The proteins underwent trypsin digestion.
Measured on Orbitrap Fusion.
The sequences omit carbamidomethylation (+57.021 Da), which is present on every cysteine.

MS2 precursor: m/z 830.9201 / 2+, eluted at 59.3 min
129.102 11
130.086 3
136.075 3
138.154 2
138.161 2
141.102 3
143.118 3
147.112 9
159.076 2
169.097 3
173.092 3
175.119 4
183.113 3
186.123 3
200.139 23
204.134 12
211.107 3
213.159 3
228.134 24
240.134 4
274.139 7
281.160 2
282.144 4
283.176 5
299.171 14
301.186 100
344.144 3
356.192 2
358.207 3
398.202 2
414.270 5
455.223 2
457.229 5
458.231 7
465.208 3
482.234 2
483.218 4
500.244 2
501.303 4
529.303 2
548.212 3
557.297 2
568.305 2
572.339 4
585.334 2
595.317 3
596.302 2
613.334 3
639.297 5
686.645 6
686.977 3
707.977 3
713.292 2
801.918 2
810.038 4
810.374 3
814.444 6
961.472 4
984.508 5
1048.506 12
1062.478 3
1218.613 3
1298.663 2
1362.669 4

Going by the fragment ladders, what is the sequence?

The neutral mass calculated from the precursor m/z 830.9201 and charge 2+ is 1659.826 Da.

y fragments, read from the C-terminus, starting with one water and one proton (19.018):
y1 147.112: +128.094 = K
y2 204.134: +57.022 = G
y3 301.186: +97.052 = P
y4 414.270: +113.084 = L/I
y5 501.303: +87.033 = S
y6 572.339: +71.036 = A
y? 814.444: +242.105 = maybe N + Q; order not shown
y? 961.472: +147.028 = M(+15.99)
y? 1048.506: +87.034 = S
y? 1218.613: +170.107 = maybe A + V, or G + L/I; order not shown
y? 1362.669: +144.056 = maybe G + S; order not shown
Subtracting the last y ion from MH+: 298.16 = a stretch of undetermined residues

b ions read from the N-terminal end; the starting point is a proton (1.007):
b2 228.134: +227.127 = maybe A + R, or L/I + N, or Q + V; order not shown
b3 299.171: +71.037 = A
b4 356.192: +57.021 = G
b6 500.244: +144.052 = maybe G + S; order not shown
b7 613.334: +113.090 = L/I

Across the two ladders, b 356.192 to the complement of y 1218.613: 87.04 = S
Across the two ladders, b 500.244 to the complement of y 1218.613: 57.02 = G

These steps get as far as (227.127 Da)AGSGLSM(+15.99)(242.105 Da)ASLPGK, leaving the gaps open. Leu and Ile weigh the same, so both are written L.

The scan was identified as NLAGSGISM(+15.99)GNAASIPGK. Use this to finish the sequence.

The gap of 227.127 is NL, calculated 227.127.
The gap of 242.105 is GNA, calculated 242.102.
Calculated mass 1659.825 Da; observed 1659.826 Da.

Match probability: 99%
Ions assigned: y3+ (301.186) | b2+ (228.134) | a2+ (200.139) | b3+ (299.171) | y11+ (1048.506) | y2+ (204.134) | y1-H2O+ (129.102) | y1+ (147.112) | y9+ (814.444) | y11-CH4SO+ (984.508) | y4+ (414.270) | y3-H2O+ (283.176) | y5+ (501.303) | y15+ (1362.669) | b3-NH3+ (282.144) | b6-NH3+ (483.218) | y10+ (961.472) | y6+ (572.339) | y2-H2O+ (186.123) | b7+ (613.334) | y1-NH3+ (130.086) | y13+ (1218.613) | b2-NH3+ (211.107) | b7-H2O+ (595.317) | b6+ (500.244) | b7-NH3+ (596.302) | a7+ (585.334) | y15-CH4SO+ (1298.663) | b3-H2O+ (281.160) | int(AS) (159.076) | b6-H2O+ (482.234) | b4+ (356.192)